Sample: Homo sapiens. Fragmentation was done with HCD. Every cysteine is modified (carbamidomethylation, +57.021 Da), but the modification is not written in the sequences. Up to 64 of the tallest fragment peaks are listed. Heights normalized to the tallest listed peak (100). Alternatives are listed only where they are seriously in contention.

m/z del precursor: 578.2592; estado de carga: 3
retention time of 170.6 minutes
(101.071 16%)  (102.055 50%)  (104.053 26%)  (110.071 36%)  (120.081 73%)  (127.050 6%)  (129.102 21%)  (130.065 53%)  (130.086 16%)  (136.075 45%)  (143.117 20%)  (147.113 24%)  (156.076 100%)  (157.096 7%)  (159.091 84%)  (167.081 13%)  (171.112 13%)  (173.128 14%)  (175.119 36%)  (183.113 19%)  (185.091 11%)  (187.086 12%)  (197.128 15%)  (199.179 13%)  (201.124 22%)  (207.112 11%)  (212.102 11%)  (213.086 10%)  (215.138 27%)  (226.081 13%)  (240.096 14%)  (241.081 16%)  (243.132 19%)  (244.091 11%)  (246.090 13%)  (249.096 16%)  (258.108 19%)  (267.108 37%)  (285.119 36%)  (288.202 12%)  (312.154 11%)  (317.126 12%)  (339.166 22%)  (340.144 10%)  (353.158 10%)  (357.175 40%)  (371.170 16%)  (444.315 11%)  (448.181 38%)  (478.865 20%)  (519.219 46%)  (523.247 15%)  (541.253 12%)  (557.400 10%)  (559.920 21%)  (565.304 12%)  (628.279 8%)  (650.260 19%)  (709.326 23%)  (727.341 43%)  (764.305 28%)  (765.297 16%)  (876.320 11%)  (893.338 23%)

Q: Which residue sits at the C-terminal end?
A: Histidine, symbol H.

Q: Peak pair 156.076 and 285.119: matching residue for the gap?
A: Gap of 129.043 observed, consistent with residue mass 129.043 for glutamate (E).

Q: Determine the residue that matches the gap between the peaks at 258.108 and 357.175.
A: It works out to 99.067, which fits valine (V) (residue mass 99.068).

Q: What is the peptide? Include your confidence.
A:
1. QEVPSWLENMAYEH, probability 99%

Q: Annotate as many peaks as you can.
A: a1+ (101.07), imm E (102.06), imm M (104.05), imm H (110.07), imm Y (136.08), y1+ (156.08), internal PS-CO (157.10), imm W (159.09), internal PS-H2O (167.08), internal PS (185.09), internal VP (197.13), internal LE-CO (215.14), internal EN-H2O (226.08), b2-H2O+ (240.10), b2-NH3+ (241.08), internal LE (243.13), internal EN (244.09), internal NM (246.09), b2+ (258.11), y2-H2O+ (267.11), y2+ (285.12), internal NMA (317.13), b3-H2O+ (339.17), internal PSW-H2O (353.16), b3+ (357.18), internal PSW (371.17), y3+ (448.18), y4+ (519.22), b5-H2O+ (523.25), y5+ (650.26), b6-H2O+ (709.33), b6+ (727.34), y6+ (764.31), y7-NH3+ (876.32), y7+ (893.34)

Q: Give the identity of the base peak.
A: That peak, m/z 156.076, is y1+: the last residue (H), charge 1+.

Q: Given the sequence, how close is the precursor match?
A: Calculated m/z 578.2594 implies an error of -0.3 ppm.

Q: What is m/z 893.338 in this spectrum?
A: The identity of the m/z 893.338 peak is y7+: the last 7 residues (ENMAYEH), charge 1+.

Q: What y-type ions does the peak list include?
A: y1, y2, y3, y4, y5, y6 and y7.